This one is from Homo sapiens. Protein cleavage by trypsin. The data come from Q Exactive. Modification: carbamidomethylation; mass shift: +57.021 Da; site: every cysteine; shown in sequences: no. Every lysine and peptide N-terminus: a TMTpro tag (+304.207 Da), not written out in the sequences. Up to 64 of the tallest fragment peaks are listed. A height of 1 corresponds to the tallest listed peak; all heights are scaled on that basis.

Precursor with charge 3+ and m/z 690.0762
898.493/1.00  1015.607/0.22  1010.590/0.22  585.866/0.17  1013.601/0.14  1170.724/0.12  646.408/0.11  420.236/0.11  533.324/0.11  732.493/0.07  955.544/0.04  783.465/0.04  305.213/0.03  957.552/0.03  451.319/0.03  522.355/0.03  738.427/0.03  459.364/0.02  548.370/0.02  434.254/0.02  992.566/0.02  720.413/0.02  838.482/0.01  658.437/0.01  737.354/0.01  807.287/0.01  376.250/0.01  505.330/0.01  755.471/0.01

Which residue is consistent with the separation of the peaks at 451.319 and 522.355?
The distance between the peaks is 71.036, which fits the residue mass of alanine (A), 71.037.

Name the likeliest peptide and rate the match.
* DIIHDPGRGAPLAK - 99%

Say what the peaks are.
305.213 cleaved tag, 420.236 b1, 451.319 y1, 505.330 a2, 522.355 y2, 533.324 b2, 585.866 y9++, 646.408 b3, 732.493 y4, 755.471 a4, 783.465 b4, 898.493 b5, 1170.724 y9

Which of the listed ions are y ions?
y1, y2, y4 and y9.

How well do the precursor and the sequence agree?
The theoretical value, m/z 690.0768, yields a relative error of -0.9 ppm.